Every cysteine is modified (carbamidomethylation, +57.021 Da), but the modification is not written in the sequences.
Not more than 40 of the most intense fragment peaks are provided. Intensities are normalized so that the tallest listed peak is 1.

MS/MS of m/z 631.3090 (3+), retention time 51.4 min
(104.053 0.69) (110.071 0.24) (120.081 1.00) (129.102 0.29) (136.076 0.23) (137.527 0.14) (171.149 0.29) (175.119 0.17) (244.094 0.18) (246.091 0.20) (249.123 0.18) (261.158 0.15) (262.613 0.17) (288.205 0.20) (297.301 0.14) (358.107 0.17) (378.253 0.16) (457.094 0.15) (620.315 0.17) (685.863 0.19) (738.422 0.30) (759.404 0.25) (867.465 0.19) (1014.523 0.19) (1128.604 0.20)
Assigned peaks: y(1) +R = 175.119, y(2) +L = 288.205, y(6) = 738.422, y(7) +E = 867.465, y(9) +NF = 1128.604, y(11)++ +LE = 685.863, y(12)++ +F = 759.404, b(2) +MN = 246.091, y(10)-H2O++ = 620.315, b(3)-NH3 = 358.107, internal NE = 244.094, internal FL = 261.158, M immonium = 104.053, H immonium = 110.071, F immonium = 120.081
Best hit: MNEFLENFEKNAHLR (almost certain, 99%)
Theoretical neutral mass: 1890.9047 Da
Share of listed intensity explained: 69%
Protein: Protein NipSnap homolog 3A (NIPSNAP3A, Q9UFN0)
Residues: 49-63
Organism: Homo sapiens
Measured neutral mass: 1890.905 Da
Order not fixed by the main ion series: M1-N2, L5-E6, N7-F8, K10-H13

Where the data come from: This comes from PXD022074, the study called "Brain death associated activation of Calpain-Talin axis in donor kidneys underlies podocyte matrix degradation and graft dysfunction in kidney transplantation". Biological source: Homo sapiens. Recorded for this sample: run type: fraction series; material: kidney cortex biopsy, pooled; fraction: gel slice 19. Proteolytic enzyme: trypsin. Measured on Q Exactive HF.